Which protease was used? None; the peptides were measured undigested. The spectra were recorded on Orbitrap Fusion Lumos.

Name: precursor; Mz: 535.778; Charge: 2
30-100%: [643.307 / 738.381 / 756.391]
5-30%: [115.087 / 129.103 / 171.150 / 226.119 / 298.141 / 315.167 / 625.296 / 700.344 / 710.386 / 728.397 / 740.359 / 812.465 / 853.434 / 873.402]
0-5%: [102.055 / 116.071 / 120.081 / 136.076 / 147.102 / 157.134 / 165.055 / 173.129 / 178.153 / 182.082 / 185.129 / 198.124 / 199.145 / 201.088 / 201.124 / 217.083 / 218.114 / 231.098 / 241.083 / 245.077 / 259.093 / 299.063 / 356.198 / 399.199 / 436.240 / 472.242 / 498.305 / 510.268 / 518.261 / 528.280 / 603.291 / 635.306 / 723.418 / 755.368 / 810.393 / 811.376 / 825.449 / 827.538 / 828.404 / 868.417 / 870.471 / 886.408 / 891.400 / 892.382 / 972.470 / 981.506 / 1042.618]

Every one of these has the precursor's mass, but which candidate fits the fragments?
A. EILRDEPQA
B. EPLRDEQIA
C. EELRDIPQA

EELRDIPQA, option C. A count of matched b and y ions gives 5 for A, 3 for B and 8 for C.

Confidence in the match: confident
Fragment matches:
756.391	b6
738.381	b6-H2O
643.307	b5
728.397	a6
315.167	y3
625.296	b5-H2O
298.141	y3-NH3
226.119	internal PQ
812.465	y7
981.506	b8
198.124	internal PQ-CO
231.098	a2
259.093	b2
498.305	internal LRDI
218.114	y2
201.088	y2-NH3
241.083	b2-H2O
510.268	b4-H2O
102.055	a1
528.280	b4
Likely also present: DEQPHIGNY (2+, m/z 536.74): y1 182.082, b2 245.077, y5 603.291, y6 700.344, y7 828.404, b8 891.400